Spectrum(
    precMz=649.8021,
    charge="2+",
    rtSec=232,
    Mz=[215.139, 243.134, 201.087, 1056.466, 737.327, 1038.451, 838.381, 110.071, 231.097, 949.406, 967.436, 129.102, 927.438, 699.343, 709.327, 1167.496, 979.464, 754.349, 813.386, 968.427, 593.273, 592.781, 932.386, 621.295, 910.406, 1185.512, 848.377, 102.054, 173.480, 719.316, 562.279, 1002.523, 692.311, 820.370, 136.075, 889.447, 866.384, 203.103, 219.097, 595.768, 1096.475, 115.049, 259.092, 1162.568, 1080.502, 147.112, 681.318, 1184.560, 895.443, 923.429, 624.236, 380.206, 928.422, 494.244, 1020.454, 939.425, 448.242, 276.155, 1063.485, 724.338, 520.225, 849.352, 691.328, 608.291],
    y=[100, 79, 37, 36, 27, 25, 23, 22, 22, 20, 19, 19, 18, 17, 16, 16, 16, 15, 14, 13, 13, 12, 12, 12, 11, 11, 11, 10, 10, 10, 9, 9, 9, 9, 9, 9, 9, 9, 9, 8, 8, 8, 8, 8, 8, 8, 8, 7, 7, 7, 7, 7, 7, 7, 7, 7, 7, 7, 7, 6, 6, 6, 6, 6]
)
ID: LEENNHK(+114.04)TEA
Probability: 0.99
Mods: a diglycine remnant of ubiquitin on K7; Formula: C52H83N17O22; Calculated monoisotopic mass: 1297.5899 Da; Mass error: -0.2 ppm; Share of listed intensity explained: 62%; Backbone bonds with an ion: 8 of 9; Residues the ladder does not order: E9-A10
Fragment matches:
102.054	Imm-E
110.071	Imm-H
201.087	y2-H2O
203.103	TE-CO internal
215.139	a2
219.097	y2
231.097	TE internal
243.134	b2
259.092	EE internal
380.206	HK(+114.04) internal
494.244	NHK(+114.04) internal
520.225	y8-NH3++
562.279	y4
608.291	NNHK(+114.04) internal
681.318	y5-H2O
699.343	y5
709.327	a6
719.316	b6-H2O
737.327	b6
813.386	y6
910.406	y7-NH3
927.438	y7
979.464	b7
1038.451	y8-H2O
1056.466	y8
1063.485	b8-NH3
1080.502	b8
1167.496	y9-H2O
1185.512	y9

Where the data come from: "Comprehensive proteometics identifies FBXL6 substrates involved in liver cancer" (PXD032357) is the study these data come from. Source organism: Mus musculus. The study asks how FBXL6 overexpression in hepatocytes drives hepatocellular carcinoma by profiling ubiquitinated proteins. Liver tissues were compared: normal liver, tumour-adjacent tissue and HCC tumours from Fbxl6 LSL;Alb-Cre and Alb-Cre mice, with two replicates per tissue group. Sample conditions: material: liver tissue; health: hepatocellular carcinoma. Protein digestion was performed with trypsin. Tandem mass spectra were obtained on Orbitrap Fusion by means of HCD fragmentation.